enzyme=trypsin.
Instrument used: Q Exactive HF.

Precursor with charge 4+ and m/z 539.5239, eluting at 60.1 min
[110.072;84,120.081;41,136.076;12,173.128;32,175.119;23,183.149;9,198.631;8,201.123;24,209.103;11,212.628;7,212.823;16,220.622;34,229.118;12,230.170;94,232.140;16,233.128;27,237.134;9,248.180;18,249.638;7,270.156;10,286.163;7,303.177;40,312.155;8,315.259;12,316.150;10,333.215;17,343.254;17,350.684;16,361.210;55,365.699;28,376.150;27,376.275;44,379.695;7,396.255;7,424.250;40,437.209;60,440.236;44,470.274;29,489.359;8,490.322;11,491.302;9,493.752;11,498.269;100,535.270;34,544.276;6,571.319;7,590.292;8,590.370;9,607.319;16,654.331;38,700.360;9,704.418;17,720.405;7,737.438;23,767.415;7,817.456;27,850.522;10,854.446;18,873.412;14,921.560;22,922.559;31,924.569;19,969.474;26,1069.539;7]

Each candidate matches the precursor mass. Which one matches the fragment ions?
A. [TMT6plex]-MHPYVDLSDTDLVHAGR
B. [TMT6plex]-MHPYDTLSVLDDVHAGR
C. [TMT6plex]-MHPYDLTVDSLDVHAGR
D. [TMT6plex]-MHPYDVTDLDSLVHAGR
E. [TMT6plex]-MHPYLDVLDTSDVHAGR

C - [TMT6plex]-MHPYDLTVDSLDVHAGR. The matched b and y ions number 11 for A, 14 for B, 18 for C, 13 for D and 12 for E.

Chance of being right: 0.99
Peak labels:
110.07,immonium H
136.08,immonium Y
173.13,int(TV-CO)
175.12,y1
201.12,int(TV)
209.10,int(HA)
220.62,y4++
229.12,int(DL)
230.17,intact tag
232.14,y2
237.13,int(VH)
249.64,b2++
270.16,y5++
303.18,y3
316.15,int(TVD)
333.22,a1
361.21,b1
376.15,int(PYD)
379.70,b4++
437.21,b5++
440.24,y4
470.27,a2
493.75,b6++
498.27,b2
535.27,parent-NH3++++
544.28,b7++
654.33,y6
767.42,y7
854.45,y8
873.41,b5
969.47,y9
1069.54,b7-H2O